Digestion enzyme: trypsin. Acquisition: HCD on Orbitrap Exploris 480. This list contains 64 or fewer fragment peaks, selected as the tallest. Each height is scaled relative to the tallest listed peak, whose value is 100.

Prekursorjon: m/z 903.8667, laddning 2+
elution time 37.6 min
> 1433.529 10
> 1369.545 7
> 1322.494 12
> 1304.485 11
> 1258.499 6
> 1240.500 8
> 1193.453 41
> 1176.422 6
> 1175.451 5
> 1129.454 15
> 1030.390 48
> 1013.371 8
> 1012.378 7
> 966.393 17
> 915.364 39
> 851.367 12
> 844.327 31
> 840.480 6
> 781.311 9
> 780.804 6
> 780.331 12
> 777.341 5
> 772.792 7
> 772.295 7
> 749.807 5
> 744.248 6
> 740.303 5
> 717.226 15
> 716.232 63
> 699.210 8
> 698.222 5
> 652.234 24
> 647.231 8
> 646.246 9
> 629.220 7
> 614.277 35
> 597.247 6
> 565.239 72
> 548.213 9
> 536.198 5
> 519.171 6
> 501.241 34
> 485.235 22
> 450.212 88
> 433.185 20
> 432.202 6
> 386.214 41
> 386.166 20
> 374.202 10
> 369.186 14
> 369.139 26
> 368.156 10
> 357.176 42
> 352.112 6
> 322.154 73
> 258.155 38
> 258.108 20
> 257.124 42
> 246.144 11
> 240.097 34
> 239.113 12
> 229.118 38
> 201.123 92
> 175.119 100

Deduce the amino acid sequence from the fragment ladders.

Neutral precursor mass: 1805.719 Da, from m/z 903.8667 at charge 2+.

The y ions, taken from the C-terminus, build up from water plus a proton (19.018):
y1 175.119: +156.101 = R
y2 322.154: +147.035 = M(+15.99)
y3 450.212: +128.058 = Q
y4 565.239: +115.027 = D
y5 716.232: +150.993 = C(+47.98)
y6 844.327: +128.095 = K
y7 915.364: +71.037 = A
y8 1030.390: +115.026 = D
y9 1193.453: +163.063 = Y
y10 1322.494: +129.041 = E
From the end of the y ladder to the whole peptide (MH+): 484.23 = a gap (residues unknown)

b series from the N-terminal end, starting value H+ (1.007):
b2 229.118: +228.111 = possibly D + L/I, or E + V, or M + P (order not shown)
b3 357.176: +128.058 = Q
b4 485.235: +128.059 = Q
b5 614.277: +129.042 = E
b6 777.341: +163.064 = Y

From these steps alone: [gap 228.111]QQEYDAKC[+47.9847]DQM[+15.9949]R.

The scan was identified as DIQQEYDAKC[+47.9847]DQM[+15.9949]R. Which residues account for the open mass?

DI accounts for the 228.111 gap (calc. 228.111).
The peptide's calculated mass is 1805.720 Da.

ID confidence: 90%
Fragment assignments:
175.119: y1
201.123: a2
229.118: b2
240.097: int. QE-H2O
257.124: int. QQ
258.108: int. QE
258.155: y2-CH4SO
322.154: y2
357.176: b3
368.156: int. QQE-H2O
386.166: int. QQE
386.214: y3-CH4SO
432.202: y3-H2O
433.185: y3-NH3
450.212: y3
485.235: b4
501.241: y4-CH4SO
536.198: int. QEYD
548.213: y4-NH3
565.239: y4
597.247: b5-NH3
614.277: b5
652.234: y5-CH4SO
698.222: y5-H2O
699.210: y5-NH3
716.232: y5
777.341: b6
780.331: y6-CH4SO
780.804: y12-H2O++
781.311: y12-H2O++ isotope
844.327: y6
851.367: y7-CH4SO
915.364: y7
966.393: y8-CH4SO
1012.378: y8-H2O
1013.371: y8-NH3
1030.390: y8
1129.454: y9-CH4SO
1175.451: y9-H2O
1176.422: y9-NH3
1193.453: y9
1258.499: y10-CH4SO
1304.485: y10-H2O
1322.494: y10
1433.529: y11-NH3